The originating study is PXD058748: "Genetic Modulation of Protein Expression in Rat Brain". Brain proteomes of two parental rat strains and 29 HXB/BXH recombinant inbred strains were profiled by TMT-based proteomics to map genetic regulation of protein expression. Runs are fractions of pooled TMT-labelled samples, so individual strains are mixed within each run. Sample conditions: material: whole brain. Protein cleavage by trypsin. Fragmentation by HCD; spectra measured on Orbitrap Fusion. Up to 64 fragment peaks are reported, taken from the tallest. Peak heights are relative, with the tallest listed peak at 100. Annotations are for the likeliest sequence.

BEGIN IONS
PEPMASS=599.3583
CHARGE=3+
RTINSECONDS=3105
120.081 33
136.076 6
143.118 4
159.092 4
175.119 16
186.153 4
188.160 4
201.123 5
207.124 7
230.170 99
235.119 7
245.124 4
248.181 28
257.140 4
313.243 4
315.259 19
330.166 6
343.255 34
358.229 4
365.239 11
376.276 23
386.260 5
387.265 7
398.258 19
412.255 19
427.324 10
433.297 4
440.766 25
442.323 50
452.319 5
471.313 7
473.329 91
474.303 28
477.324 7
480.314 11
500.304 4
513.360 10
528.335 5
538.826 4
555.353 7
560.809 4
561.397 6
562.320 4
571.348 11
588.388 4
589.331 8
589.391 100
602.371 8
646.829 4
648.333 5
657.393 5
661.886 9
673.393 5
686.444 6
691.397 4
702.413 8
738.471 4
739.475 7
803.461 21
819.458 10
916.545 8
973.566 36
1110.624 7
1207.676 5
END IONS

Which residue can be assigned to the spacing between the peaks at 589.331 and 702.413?
They sit 113.082 apart, and that matches leucine or isoleucine (L/I) (residue mass 113.084).

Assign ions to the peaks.
  175.119 y1+
  474.303 y4+
  589.331 y5+
  702.413 y6+
  803.461 y7+
  916.545 y8+
  973.566 y9+
  1110.624 y10+
  1207.676 y11+
  343.255 b1+
  442.323 b2+
  589.391 b3+
  686.444 b4+
  412.255 b5++
  440.766 b6++
  661.886 b10++
  245.124 y2-NH3+
  538.826 b8-H2O++
  315.259 a1+
  561.397 a3+
  207.124 int(PH-CO)
  235.119 int(PH)
  330.166 int(TLD)
  120.081 imm F
  230.170 tag ion

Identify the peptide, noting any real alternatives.
* [TMT6plex]-IVFPHGITLDLVSR (confidence 0.99)

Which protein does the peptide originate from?
Prolow-density lipoprotein receptor-related protein 1 (Lrp1, G3V928), residues 367 to 380.